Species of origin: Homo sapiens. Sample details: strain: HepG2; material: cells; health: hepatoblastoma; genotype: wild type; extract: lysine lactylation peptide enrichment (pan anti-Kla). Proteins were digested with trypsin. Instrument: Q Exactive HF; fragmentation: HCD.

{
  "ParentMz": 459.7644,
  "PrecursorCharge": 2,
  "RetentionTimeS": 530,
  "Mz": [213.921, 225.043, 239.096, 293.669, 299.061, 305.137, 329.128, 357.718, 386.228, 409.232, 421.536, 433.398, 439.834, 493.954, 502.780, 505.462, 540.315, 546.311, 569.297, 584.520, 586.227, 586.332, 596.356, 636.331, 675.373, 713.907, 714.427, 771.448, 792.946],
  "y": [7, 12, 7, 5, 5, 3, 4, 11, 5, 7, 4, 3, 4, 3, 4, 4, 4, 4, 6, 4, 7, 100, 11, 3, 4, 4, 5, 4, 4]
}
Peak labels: {"586.332": "y4", "293.669": "y4²⁺", "714.427": "y5", "357.718": "y5²⁺", "771.448": "y6", "386.228": "y6²⁺", "540.315": "internal-KPNK(+72.02)"}
Call: FGKPNK(+72.02)R (moderate, 80%)
Precursor neutral mass: 917.514 Da